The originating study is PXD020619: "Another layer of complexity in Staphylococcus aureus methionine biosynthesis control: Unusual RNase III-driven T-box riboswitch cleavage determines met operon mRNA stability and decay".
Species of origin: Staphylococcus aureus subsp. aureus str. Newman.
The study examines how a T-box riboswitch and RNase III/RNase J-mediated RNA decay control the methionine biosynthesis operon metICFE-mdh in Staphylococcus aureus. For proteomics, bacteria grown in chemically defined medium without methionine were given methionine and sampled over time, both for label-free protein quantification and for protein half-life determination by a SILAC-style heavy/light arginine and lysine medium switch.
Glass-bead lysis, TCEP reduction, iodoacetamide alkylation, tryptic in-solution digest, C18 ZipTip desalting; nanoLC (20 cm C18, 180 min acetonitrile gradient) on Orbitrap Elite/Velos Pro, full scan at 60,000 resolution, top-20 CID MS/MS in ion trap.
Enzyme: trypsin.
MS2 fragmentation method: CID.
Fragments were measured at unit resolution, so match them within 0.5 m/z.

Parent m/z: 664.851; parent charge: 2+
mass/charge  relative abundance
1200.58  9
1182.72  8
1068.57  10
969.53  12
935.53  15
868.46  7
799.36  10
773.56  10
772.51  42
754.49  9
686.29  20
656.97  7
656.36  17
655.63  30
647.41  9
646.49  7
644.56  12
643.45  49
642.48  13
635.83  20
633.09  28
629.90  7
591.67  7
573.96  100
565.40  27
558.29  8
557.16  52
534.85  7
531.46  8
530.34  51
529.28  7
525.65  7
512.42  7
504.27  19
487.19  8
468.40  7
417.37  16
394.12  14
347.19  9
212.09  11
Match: [-17.0265]-QAPNYEIINRK (99%)
Modified residues: cyclisation to pyroglutamate on the N-terminus
Calculated mass: 1327.6884 Da
Species: Staphylococcus aureus
Neutral mass: 1327.687 Da
Residues the ladder does not order: Q1-A2, P3-N4, N9-R10
Interpreted peaks: {"573.96": "y(9)^2", "557.16": "b(5)", "530.34": "y(4)", "643.45": "y(5)", "772.51": "y(6)", "655.63": "parent-18^2", "686.29": "b(6)", "417.37": "y(3)", "935.53": "y(7)", "394.12": "b(4)", "644.56": "y(5) isotope", "799.36": "b(7)", "773.56": "y(6) isotope", "754.49": "y(6)-18", "1200.58": "y(10)-17", "558.29": "b(5) isotope", "1182.72": "b(10)", "531.46": "y(4) isotope", "512.42": "y(4)-18", "529.28": "a(5)", "468.40": "y(7)^2"}